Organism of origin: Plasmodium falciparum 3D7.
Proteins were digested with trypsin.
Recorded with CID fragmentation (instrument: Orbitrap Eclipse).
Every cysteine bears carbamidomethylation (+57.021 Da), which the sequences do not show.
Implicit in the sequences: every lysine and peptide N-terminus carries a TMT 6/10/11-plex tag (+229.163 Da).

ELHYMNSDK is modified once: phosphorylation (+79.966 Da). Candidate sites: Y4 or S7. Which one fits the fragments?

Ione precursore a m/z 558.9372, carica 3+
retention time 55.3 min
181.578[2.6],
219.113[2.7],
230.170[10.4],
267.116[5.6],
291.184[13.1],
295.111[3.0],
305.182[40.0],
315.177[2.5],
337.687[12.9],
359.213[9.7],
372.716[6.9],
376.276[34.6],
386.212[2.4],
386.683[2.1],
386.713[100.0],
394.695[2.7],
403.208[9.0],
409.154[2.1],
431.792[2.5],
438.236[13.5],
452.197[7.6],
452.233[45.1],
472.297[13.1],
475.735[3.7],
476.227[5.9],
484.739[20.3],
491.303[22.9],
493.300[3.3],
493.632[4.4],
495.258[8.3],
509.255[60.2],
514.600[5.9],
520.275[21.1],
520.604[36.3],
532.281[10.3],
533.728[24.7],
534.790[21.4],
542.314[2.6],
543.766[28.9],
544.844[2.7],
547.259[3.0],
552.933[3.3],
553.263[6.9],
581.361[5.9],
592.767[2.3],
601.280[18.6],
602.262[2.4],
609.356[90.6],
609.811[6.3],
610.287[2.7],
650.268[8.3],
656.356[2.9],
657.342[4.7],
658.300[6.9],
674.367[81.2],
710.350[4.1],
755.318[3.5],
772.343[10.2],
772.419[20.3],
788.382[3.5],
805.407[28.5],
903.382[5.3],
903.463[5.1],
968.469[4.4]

The ions b4++ at 386.713, b5++ at 452.233 and b6++ at 509.255 fit S7 and not Y4. Assigned site S7: ELHYMNS(+79.97)DK.

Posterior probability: 0.99
Identified fragments: 376.276 [y1], 491.303 [y2], 658.300 [y3], 772.343 [y4], 903.382 [y5], 452.197 [y5++], 533.728 [y6++], 602.262 [y7++], 359.213 [b1], 472.297 [b2], 609.356 [b3], 305.182 [b3++], 772.419 [b4], 386.713 [b4++], 903.463 [b5], 452.233 [b5++], 509.255 [b6++], 650.268 [b8++], 674.367 [y4-H3PO4], 755.318 [y4-NH3], 337.687 [y4-H3PO4++], 805.407 [y5-H3PO4], 403.208 [y5-H3PO4++], 968.469 [y6-H3PO4], 484.739 [y6-H3PO4++], 609.811 [y8-H3PO4++], 543.766 [b7-H3PO4++], 601.280 [b8-H3PO4++], 581.361 [a3], 552.933 [prec-H2O+++], 553.263 [prec-NH3+++], 267.116 [internal YM-CO], 295.111 [internal YM], 409.154 [internal YMN], 230.170 [tag ion]